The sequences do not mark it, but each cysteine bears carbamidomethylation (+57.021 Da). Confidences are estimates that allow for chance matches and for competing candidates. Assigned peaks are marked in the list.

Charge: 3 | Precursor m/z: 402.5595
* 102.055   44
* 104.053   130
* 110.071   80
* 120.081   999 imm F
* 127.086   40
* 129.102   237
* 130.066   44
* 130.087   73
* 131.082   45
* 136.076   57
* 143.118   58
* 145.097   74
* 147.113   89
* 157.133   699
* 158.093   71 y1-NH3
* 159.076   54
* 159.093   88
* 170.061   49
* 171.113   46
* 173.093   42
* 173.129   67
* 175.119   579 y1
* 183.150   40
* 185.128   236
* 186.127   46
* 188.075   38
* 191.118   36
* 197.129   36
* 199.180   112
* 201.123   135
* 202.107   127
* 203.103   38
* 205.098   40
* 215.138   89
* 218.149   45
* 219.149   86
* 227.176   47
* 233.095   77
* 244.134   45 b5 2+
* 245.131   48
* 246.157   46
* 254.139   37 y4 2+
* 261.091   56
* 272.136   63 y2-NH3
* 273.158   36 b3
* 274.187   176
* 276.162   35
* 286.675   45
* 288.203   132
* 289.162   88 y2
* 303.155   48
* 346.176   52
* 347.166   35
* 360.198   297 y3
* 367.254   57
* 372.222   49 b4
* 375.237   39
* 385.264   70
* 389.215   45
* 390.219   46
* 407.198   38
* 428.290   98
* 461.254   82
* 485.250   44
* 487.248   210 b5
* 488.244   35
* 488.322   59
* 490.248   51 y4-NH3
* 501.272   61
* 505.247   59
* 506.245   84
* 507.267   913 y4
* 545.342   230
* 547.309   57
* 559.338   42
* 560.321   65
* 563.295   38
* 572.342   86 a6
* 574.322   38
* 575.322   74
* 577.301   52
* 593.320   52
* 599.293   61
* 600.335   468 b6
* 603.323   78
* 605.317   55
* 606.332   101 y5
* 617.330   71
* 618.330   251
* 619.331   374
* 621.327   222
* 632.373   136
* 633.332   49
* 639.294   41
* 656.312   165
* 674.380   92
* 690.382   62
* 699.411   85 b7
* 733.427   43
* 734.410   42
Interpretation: SGKVDIVFANR
Confidence: confident
Formula: C53H88N16O16 | Monoisotopic mass: 1204.6564 Da | Precursor error: +0.2 ppm | Explained intensity: 37% | Bond coverage: 8 of 10 | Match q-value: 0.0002 | Observed mass: 1204.657 Da | Stretches of unproven order: S1-K3

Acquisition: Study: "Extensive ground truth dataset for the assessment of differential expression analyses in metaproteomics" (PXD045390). Cleaved with trypsin. Instrument: Orbitrap Exploris 480 (fragmentation by HCD).